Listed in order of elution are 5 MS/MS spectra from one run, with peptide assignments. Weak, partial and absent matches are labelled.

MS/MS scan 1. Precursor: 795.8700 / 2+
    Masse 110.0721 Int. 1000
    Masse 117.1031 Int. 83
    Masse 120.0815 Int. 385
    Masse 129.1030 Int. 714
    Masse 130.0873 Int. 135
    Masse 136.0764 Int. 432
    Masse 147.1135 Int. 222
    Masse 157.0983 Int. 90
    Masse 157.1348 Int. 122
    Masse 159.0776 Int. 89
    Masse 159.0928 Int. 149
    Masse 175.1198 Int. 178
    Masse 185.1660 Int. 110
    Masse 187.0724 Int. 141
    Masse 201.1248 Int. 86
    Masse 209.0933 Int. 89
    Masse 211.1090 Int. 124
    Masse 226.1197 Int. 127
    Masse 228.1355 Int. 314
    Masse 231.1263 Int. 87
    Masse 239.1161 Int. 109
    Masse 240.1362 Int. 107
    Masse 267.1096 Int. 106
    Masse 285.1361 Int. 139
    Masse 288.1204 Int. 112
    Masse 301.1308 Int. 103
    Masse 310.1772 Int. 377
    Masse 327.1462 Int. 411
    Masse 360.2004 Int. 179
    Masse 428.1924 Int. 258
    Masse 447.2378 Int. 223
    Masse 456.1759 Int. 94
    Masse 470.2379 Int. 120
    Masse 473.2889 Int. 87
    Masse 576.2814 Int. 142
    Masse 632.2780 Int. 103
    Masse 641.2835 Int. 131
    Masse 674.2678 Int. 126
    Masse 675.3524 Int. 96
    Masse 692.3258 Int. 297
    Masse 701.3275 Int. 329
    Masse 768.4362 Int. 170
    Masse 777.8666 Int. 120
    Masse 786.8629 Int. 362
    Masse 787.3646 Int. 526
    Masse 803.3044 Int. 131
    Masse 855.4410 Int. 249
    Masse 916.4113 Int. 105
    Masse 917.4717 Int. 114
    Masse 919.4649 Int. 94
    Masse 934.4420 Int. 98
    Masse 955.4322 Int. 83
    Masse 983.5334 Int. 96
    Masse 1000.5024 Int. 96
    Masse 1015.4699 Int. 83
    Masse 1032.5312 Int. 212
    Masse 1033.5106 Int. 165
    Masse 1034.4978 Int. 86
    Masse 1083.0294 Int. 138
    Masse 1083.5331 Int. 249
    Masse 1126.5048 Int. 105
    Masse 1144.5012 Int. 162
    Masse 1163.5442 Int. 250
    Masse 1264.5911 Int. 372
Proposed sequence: (ac)-FHTMDELVEHYK
Confidence in the match: 99%
Peaks accounted for: 110.07 [imm. H]; 120.08 [imm. F]; 129.10 [y1-18]; 130.09 [y1-17]; 136.08 [imm. Y]; 147.11 [y1]; 239.12 [int. HT]; 267.11 [int. EH]; 301.13 [int. HY]; 310.18 [y2]; 327.15 [b2]; 428.19 [b3]; 447.24 [y3]; 576.28 [y4]; 632.28 [b10-18^2]; 641.28 [b10^2]; 674.27 [b5]; 675.35 [y5]; 692.33 [y11-18^2]; 701.33 [y11^2]; 786.86 [precursor-18^2]; 787.36 [precursor-17^2]; 803.30 [b6]; 917.47 [y7]; 1015.47 [b8]; 1126.50 [b9-18]; 1144.50 [b9]; 1163.54 [y9]; 1264.59 [y10]

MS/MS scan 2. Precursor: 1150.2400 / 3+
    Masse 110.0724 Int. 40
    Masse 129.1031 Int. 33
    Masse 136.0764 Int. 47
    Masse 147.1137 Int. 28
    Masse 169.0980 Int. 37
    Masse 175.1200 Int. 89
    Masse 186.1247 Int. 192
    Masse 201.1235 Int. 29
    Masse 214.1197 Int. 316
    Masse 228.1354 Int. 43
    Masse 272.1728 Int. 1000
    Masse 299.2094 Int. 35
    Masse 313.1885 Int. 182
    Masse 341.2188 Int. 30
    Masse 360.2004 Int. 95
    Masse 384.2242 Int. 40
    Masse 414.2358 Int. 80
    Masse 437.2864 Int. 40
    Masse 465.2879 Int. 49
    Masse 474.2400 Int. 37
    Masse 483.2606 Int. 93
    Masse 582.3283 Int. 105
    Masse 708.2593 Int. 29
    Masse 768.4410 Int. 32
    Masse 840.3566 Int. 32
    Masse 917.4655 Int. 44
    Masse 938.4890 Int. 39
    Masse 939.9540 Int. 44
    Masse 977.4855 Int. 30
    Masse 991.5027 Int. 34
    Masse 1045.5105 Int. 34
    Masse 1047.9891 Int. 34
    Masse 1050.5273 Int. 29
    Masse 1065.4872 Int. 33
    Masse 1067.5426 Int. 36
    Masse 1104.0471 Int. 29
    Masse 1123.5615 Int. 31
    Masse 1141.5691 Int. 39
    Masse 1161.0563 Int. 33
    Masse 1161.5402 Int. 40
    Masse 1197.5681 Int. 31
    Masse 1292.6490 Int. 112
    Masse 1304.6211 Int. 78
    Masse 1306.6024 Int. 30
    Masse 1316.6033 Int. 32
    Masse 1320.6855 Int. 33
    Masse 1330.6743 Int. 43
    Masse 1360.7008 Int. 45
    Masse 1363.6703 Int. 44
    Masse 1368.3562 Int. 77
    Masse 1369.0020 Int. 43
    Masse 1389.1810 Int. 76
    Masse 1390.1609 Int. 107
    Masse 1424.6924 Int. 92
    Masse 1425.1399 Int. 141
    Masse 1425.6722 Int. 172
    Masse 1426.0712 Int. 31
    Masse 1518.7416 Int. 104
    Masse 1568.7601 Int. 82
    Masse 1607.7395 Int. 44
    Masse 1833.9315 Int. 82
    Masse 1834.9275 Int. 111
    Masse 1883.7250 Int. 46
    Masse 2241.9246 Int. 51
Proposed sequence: NVVTSVAGLSAQDISQPLQNSFIHTGHGDSDPR at M+1
Confidence in the match: 45%
Not ruled out: NVVTSVAGLSAQDISQPLQN(deam)SFIHTGHGDSDPR, 35%; NVVTSVAGLSAQDISQPLQ(deam)NSFIHTGHGDSDPR, 10%
Peaks accounted for (top candidate): 110.07 [imm. H]; 175.12 [y1]; 186.12 [a2]; 201.12 [int. VT]; 214.12 [b2]; 228.14 [int. VAG]; 272.17 [y2]; 313.19 [b3]; 341.22 [int. VAGL]; 414.24 [b4]; 474.24 [y4]; 483.26 [b5-18]; 582.33 [b6-18]; 840.36 [y8]; 1161.06 [y21^2]; 1389.18 [y26^2]; 1424.69 [y27^2]; 1425.67 [y13]

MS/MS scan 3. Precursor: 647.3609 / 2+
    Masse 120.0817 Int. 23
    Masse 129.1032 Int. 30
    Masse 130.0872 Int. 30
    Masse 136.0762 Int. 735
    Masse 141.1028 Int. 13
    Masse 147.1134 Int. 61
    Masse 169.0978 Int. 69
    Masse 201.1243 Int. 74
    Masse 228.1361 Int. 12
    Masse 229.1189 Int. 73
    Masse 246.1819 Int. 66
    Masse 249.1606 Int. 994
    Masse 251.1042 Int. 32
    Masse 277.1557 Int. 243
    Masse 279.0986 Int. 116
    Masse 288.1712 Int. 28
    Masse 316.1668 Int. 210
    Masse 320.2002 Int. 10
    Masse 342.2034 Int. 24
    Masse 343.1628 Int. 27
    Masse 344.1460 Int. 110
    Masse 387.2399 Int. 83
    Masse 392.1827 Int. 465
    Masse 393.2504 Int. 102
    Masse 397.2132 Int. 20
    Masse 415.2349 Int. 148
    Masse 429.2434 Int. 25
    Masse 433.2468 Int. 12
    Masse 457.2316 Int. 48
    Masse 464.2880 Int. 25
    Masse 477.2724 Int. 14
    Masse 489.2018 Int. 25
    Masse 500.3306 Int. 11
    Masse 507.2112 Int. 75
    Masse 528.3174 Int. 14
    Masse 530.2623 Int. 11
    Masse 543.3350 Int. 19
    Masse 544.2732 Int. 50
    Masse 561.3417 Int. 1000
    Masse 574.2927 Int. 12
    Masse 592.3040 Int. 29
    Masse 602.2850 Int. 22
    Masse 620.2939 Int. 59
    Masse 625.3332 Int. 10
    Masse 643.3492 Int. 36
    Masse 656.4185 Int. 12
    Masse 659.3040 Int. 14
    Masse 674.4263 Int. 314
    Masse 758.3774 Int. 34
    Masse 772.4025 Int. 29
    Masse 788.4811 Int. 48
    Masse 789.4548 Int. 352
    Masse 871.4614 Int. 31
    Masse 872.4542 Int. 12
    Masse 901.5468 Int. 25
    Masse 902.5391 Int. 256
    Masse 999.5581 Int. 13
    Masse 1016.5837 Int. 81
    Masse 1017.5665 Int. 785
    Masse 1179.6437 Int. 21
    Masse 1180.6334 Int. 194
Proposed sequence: IYDLN(deam)IPAFVK
Confidence in the match: 99%
Peaks accounted for: 120.08 [imm. F]; 129.10 [y1-18]; 130.09 [y1-17]; 136.08 [imm. Y]; 141.10 [int. PA-28]; 147.11 [y1]; 169.10 [int. PA]; 201.12 [int. DL-28]; 229.12 [int. DL]; 246.18 [y2]; 249.16 [a2]; 251.10 [int. YD-28]; 277.16 [b2]; 279.10 [int. YD]; 316.17 [int. PAF]; 342.20 [int. LN(deam)I]; 344.15 [int. DLN(deam)]; 392.18 [b3]; 393.25 [y3]; 415.23 [int. PAFV]; 457.23 [int. DLN(deam)I]; 464.29 [y4]; 507.21 [int. YDLN(deam)]; 561.34 [y5]; 592.30 [a5]; 602.29 [b5-18]; 620.29 [b5]; 674.43 [y6]; 789.45 [y7]; 902.54 [y8]; 999.56 [y9-18]; 1017.57 [y9]; 1180.63 [y10]

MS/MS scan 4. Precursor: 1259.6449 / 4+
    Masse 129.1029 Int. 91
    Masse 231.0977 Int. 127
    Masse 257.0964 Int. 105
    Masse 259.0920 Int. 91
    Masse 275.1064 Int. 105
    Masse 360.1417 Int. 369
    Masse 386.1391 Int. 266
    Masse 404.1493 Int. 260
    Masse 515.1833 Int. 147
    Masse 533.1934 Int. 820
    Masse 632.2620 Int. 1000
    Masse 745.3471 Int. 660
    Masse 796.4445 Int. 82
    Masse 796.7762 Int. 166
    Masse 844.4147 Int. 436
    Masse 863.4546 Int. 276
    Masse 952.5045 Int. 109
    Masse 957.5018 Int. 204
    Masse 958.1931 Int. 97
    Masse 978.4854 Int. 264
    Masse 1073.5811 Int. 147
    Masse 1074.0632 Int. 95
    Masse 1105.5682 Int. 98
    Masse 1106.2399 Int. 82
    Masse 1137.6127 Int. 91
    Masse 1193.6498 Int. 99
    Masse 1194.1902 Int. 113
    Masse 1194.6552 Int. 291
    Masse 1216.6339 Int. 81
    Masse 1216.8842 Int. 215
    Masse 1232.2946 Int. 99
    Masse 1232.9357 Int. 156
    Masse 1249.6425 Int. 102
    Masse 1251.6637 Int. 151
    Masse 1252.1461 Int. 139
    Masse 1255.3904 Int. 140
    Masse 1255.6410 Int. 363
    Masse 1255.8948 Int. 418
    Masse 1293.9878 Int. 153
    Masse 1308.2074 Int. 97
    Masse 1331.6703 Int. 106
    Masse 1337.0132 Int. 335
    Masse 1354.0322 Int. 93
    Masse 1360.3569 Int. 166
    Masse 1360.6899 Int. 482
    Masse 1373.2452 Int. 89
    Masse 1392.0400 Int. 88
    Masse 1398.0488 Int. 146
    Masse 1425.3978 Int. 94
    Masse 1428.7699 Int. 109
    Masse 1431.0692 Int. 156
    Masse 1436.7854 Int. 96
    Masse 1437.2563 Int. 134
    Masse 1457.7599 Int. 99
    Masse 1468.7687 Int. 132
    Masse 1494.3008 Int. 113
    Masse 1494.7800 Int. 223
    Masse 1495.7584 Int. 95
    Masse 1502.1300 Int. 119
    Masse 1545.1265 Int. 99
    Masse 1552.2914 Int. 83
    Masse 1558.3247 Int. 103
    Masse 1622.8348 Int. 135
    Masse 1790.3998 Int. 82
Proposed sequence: (ac)-MTEEVIVIAKWDYTAQQDQELDIKKNERLWLLDDSKTWWR
Confidence in the match: 99%
Peaks accounted for: 231.10 [int. TE]; 257.10 [b2-18]; 259.09 [int. EE]; 275.11 [b2]; 360.14 [int. TEE]; 386.14 [b3-18]; 404.15 [b3]; 515.18 [b4-18]; 533.19 [b4]; 632.26 [b5]; 745.35 [b6]; 796.44 [y18^3]; 796.78 [y18^3 iso1]; 844.41 [b7]; 863.45 [y6]; 952.50 [y14^2]; 957.50 [b8]; 958.19 [y22^3]; 978.49 [y7]; 1073.58 [y16^2]; 1105.57 [y26^3]; 1137.61 [y17^2]; 1251.66 [y19^2]; 1255.39 [precursor-17^4]; 1255.64 [precursor-17^4 iso1]; 1255.89 [precursor-17^4 iso2]; 1293.99 [y30^3]; 1308.21 [y20^2]; 1360.36 [y32^3]; 1360.69 [y32^3 iso1]; 1398.05 [y33^3]; 1431.07 [y34^3]; 1436.79 [y22^2]; 1457.76 [b12]; 1468.77 [y35^3]; 1494.30 [y23^2]; 1558.32 [y24^2]

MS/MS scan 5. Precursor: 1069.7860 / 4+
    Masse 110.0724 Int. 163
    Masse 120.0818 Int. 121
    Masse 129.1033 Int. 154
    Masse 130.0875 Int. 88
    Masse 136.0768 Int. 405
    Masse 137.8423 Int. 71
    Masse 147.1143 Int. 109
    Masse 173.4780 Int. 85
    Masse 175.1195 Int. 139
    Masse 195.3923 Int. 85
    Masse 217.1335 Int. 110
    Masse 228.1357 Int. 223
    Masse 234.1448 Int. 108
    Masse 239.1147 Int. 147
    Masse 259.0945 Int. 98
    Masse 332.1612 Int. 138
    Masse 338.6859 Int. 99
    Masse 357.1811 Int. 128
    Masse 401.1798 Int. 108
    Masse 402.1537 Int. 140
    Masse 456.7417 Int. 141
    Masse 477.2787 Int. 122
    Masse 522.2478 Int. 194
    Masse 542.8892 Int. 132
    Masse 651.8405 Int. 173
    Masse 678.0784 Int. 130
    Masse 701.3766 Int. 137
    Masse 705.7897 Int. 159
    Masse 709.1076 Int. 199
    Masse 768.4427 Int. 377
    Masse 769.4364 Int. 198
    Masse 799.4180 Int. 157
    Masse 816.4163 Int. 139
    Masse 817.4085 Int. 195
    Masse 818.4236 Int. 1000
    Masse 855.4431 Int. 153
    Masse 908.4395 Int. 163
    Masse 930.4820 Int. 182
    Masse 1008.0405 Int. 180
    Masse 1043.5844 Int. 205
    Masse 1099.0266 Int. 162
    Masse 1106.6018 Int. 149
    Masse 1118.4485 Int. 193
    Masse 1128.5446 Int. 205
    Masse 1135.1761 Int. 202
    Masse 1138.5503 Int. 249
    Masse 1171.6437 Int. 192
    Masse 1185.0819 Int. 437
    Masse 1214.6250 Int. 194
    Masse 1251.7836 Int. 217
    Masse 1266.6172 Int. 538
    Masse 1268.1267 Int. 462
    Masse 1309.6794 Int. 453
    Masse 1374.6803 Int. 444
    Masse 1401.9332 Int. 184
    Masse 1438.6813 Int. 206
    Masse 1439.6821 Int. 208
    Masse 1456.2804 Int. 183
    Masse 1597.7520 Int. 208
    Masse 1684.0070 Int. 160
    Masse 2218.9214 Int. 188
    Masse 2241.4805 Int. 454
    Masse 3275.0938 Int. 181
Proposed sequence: HTPWPPTLLQMVETLYNNGANSIWEHSLLDPASIMSGR
Confidence in the match: 90%
Peaks accounted for: 110.07 [imm. H]; 136.08 [imm. Y]; 175.12 [y1]; 239.11 [b2]; 456.74 [b8-18^2]; 522.25 [b4]; 651.84 [b11^2]; 701.38 [b12^2]; 816.42 [b14^2]; 817.41 [b7]; 818.42 [y8]; 930.48 [b8]; 1043.58 [b9]; 1171.64 [b10]; 1185.08 [y22^2]; 1266.62 [y23^2]; 1438.68 [b25-17^2]

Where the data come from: Sample organism: Homo sapiens. The proteins had been digested by trypsin. Precursors were fragmented using HCD.